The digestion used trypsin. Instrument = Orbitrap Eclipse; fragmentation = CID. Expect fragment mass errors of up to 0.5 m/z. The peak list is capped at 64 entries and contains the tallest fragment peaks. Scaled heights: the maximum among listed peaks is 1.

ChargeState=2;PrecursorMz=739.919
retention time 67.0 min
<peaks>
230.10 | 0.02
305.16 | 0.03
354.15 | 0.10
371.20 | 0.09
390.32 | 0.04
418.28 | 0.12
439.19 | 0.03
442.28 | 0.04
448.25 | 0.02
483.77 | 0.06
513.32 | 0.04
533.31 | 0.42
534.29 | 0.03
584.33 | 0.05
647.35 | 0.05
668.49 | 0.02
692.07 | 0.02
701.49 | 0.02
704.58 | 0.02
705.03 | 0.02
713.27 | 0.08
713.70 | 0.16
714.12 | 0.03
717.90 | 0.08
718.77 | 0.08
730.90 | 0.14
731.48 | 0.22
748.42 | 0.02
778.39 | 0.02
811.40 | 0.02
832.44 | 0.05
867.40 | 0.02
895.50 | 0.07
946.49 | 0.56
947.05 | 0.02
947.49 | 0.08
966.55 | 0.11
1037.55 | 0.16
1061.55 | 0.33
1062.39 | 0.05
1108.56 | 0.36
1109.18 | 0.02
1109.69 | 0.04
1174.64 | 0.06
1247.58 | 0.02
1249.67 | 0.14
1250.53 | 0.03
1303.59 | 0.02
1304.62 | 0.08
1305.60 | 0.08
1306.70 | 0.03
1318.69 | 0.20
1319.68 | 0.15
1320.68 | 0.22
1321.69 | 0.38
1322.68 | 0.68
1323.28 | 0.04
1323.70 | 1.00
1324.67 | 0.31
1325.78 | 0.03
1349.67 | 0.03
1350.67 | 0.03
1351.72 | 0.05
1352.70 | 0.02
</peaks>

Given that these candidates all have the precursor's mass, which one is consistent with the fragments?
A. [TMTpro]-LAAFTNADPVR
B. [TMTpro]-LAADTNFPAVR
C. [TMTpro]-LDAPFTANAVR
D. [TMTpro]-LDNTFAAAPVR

D
Matched b and y fragment ions: 5 for A, 5 for B, 7 for C and 17 for D.

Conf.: confident
Assignments: y9 946.49, b2 533.31, b8 1108.56, y10 1061.55, b7 1037.55, precursor-H2O^2 730.90, b1 418.28, b6 966.55, y3-NH3 354.15, y3 371.20, b10 1304.62, b5 895.50, b3 647.35, y6 584.33, y8 832.44, y10 13C 1062.39, y5 513.32, a1 390.32, y4 442.28, b2 13C 534.29, b4 748.42